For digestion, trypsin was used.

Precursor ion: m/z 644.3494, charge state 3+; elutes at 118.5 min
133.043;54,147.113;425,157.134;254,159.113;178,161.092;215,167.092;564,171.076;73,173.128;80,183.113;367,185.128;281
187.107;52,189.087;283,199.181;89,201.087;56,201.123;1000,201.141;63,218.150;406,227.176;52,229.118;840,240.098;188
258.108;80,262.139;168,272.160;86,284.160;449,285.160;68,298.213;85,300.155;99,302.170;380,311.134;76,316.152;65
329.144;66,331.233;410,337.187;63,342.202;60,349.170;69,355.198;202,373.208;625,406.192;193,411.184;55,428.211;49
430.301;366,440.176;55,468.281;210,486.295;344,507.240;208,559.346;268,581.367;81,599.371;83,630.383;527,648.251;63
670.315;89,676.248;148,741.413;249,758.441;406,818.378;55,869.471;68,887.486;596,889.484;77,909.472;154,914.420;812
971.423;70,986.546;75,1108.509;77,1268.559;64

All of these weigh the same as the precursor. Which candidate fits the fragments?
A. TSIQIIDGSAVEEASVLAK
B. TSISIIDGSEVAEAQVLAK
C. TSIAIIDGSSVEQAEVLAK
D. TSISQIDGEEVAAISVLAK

Select C (TSIAIIDGSSVEQAEVLAK). Matched ions (b and y): 6 for A, 7 for B, 14 for C and 6 for D.

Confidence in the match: 99%
Peaks accounted for: 147.113 -> y1+, 157.134 -> internal IA-CO, 159.113 -> internal SV-CO, 161.092 -> a2+, 171.076 -> b2-H2O+, 185.128 -> internal IA, 187.107 -> internal SV, 189.087 -> b2+, 199.181 -> internal II-CO, 201.087 -> internal AE, 201.123 -> y2-NH3+, 218.150 -> y2+, 227.176 -> internal II, 229.118 -> internal ID, 240.098 -> internal EQ-H2O, 258.108 -> internal EQ, 272.160 -> internal SIA, 284.160 -> b3-H2O+, 298.213 -> internal IAI, 300.155 -> internal AEV, 302.170 -> b3+, 311.134 -> internal EQA-H2O, 316.152 -> internal SVE, 329.144 -> internal EQA, 331.233 -> y3+, 342.202 -> internal IID, 355.198 -> b4-H2O+, 373.208 -> b4+, 428.211 -> internal VEQA, 430.301 -> y4+, 468.281 -> b5-H2O+, 486.295 -> b5+, 559.346 -> y5+, 581.367 -> b6-H2O+, 599.371 -> b6+, 630.383 -> y6+, 741.413 -> y7-NH3+, 758.441 -> y7+, 869.471 -> y8-H2O+, 887.486 -> y8+, 986.546 -> y9+